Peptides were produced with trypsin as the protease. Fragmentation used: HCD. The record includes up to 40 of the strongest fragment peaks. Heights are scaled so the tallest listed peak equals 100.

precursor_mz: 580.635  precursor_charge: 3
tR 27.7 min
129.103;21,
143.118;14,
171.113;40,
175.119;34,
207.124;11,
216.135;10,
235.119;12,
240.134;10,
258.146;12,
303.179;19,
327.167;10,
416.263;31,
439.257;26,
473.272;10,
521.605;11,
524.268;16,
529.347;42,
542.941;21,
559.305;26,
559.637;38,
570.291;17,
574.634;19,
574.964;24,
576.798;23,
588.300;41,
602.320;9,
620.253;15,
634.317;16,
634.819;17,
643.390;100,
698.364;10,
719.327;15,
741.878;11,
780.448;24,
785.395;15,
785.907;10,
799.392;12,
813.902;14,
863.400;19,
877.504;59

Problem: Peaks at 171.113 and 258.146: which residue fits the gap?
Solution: The distance between the peaks is 87.033, which fits the residue mass of serine (S), 87.032.

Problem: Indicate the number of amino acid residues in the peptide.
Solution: A total of 15 residues.

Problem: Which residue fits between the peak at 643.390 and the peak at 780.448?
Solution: gap=137.058; residue=histidine (H); residue mass=137.059

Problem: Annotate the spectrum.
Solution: 175.119: y1; 303.179: y2; 416.263: y3; 529.347: y4; 643.390: y5; 780.448: y6; 877.504: y7; 439.257: y7++; 576.798: y9++; 634.317: y10++; 698.364: y11++; 741.878: y12++; 785.395: y13++; 813.902: y14++; 542.941: y14+++; 171.113: b2; 258.146: b3; 473.272: b5; 588.300: b6; 863.400: b8; 602.320: y10-CH4SO++; 240.134: b3-H2O; 327.167: b4-H2O; 570.291: b6-H2O; 799.392: b8-CH4SO; 143.118: a2; 559.305: prec-CH4SO+++; 574.634: prec-H2O+++; 574.964: prec-NH3+++; 207.124: int PH-CO; 216.135: int SK; 235.119: int PH; 559.637: prec-CH4SO+++ iso1; 634.819: y10++ iso1

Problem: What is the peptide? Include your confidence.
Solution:
#1 LGSSKDM(+15.99)QPHNILQR 99%